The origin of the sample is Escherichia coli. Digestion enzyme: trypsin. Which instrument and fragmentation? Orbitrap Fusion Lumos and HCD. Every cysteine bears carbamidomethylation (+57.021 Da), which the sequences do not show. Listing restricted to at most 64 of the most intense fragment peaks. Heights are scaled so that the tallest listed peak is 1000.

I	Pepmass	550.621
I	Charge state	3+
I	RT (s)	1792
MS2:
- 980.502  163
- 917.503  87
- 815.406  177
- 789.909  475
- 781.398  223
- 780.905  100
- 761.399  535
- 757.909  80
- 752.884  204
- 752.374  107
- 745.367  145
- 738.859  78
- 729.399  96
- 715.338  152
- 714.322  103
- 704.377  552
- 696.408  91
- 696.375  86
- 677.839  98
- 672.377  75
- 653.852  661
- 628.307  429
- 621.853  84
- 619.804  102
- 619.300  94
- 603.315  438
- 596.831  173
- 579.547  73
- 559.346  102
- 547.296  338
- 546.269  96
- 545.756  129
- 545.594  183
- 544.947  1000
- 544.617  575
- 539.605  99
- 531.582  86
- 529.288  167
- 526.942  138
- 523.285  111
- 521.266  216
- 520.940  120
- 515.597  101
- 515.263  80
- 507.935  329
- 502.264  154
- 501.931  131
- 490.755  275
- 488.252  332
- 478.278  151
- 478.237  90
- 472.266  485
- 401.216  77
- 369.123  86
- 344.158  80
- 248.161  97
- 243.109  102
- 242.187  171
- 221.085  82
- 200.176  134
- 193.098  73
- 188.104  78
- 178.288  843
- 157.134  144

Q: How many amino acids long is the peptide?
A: The peptide is 15 residues long.

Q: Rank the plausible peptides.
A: AGNTNVIHM(ox)HGELLK
Confidence in the match: very strong

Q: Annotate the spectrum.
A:
y2-H2O	242.187
b3	243.109
b4	344.158
y8^2	490.755
y13^3	507.935
y14^3	526.942
prec-CH4SO^3	529.288
prec-H2O^3	544.617
prec-NH3^3	544.947
y9^2	547.296
y5	559.346
y10^2	596.831
y11-CH4SO^2	621.853
y11^2	653.852
y12-CH4SO^2	672.377
y6	696.408
y12^2	704.377
y13-CH4SO^2	729.399
b14^2	752.374
y13-NH3^2	752.884
y14-CH4SO^2	757.909
y13^2	761.399
y14-H2O^2	780.905
y14-NH3^2	781.398
y14^2	789.909
y8	980.502